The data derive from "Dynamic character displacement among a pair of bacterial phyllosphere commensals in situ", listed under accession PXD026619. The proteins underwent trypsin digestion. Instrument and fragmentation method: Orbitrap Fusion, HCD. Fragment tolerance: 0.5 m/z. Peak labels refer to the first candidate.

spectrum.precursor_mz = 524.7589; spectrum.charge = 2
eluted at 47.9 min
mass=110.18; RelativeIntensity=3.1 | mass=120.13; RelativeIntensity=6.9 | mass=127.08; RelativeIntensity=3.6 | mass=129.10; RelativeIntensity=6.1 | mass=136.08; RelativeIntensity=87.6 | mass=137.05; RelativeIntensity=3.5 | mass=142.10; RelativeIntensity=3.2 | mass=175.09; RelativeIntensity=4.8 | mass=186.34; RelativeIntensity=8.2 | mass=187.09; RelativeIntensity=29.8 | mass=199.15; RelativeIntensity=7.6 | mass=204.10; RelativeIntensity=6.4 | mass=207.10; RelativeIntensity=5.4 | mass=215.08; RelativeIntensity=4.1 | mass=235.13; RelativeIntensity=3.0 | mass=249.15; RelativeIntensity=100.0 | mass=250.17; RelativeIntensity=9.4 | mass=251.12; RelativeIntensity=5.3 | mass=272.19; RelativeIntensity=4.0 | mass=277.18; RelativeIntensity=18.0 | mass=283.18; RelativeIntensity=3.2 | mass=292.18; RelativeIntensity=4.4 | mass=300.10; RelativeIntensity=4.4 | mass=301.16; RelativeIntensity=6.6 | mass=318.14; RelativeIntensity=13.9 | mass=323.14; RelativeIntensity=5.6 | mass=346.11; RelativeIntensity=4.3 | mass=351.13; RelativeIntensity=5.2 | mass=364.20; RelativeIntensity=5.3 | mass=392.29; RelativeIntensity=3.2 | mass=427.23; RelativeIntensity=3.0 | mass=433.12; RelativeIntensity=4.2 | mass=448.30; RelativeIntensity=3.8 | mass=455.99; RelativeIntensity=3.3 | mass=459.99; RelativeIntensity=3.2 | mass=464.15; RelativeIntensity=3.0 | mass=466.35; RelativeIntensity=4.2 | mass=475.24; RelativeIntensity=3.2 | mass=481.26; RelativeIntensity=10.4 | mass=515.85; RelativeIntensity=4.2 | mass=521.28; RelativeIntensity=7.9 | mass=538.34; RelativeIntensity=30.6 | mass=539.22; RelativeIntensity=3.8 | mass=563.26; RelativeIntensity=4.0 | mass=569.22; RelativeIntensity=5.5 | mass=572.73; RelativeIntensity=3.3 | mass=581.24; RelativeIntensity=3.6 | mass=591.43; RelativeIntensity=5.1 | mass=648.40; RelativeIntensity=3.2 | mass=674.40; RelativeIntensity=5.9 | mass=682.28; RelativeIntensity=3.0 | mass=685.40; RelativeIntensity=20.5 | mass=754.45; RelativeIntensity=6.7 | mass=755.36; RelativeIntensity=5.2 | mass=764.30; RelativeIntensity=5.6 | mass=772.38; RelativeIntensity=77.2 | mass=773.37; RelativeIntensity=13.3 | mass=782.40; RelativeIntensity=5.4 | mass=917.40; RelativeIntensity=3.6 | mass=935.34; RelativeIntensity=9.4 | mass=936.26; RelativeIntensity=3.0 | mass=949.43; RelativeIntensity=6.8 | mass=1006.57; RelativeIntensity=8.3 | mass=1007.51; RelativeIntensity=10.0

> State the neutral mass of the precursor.
First m/z − 1.00728, then × 2: 1047.503 Da.

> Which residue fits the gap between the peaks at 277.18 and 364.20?
Taking the difference yields 87.02, in agreement with serine (S), residue mass 87.03.

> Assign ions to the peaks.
{"249.15": "a2+", "136.08": "immonium Y", "772.38": "y7+", "538.34": "y5+", "187.09": "y2-NH3+", "685.40": "y6+", "277.18": "b2+", "318.14": "y3+", "773.37": "y7+ 13C", "481.26": "y4+", "935.34": "y8+", "521.28": "y5-NH3+", "120.13": "immonium F", "754.45": "y7-H2O+", "301.16": "y3-NH3+", "204.10": "y2+", "129.10": "y1-H2O+", "364.20": "b3+", "346.11": "b3-H2O+", "539.22": "y5+ 13C", "917.40": "y8-H2O+", "936.26": "y8+ 13C"}

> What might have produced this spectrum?
LYSFGYNGK
Match probability: 0.99
Other candidates: -

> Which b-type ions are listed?
b2 and b3.

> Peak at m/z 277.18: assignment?
The ion b2+ gives the peak at m/z 277.18; it corresponds to the first 2 residues (LY), charge 1+.

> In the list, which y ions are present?
y2, y3, y4, y5, y6, y7 and y8.